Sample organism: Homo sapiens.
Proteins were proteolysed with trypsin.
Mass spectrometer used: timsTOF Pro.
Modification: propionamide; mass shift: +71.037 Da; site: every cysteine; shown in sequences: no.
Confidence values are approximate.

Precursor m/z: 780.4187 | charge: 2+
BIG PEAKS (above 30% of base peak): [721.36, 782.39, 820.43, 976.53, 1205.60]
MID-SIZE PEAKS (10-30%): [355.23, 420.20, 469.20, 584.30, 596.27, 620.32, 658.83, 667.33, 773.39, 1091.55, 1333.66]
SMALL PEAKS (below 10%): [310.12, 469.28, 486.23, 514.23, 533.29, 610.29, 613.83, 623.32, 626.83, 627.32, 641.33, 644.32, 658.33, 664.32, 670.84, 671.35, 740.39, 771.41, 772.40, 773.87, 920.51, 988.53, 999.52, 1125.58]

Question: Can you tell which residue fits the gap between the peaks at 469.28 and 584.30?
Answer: It works out to 115.02, which fits aspartate (D) (residue mass 115.03).

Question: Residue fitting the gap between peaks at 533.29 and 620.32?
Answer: Observed 87.03, residue mass 87.03, matched to serine (S).

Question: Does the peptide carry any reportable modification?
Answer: Negative.

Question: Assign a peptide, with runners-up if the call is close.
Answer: ILQNDGVVTSLCAR
Chance of being right: 0.99

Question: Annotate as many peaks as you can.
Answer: y(7) 820.43, y(6) 721.36, y(11) 1205.60, y(9) 976.53, y(3) 420.20, y(5) 620.32, y(10) 1091.55, y(12) 2+ 667.33, y(12) 1333.66, b(5) 584.30, b(3) 355.23, y(12)-H2O 2+ 658.33, y(4) 533.29, b(4) 469.28, b(7) 740.39, prec-H2O 2+ 771.41, b(6) 641.33, b(6)-H2O 623.32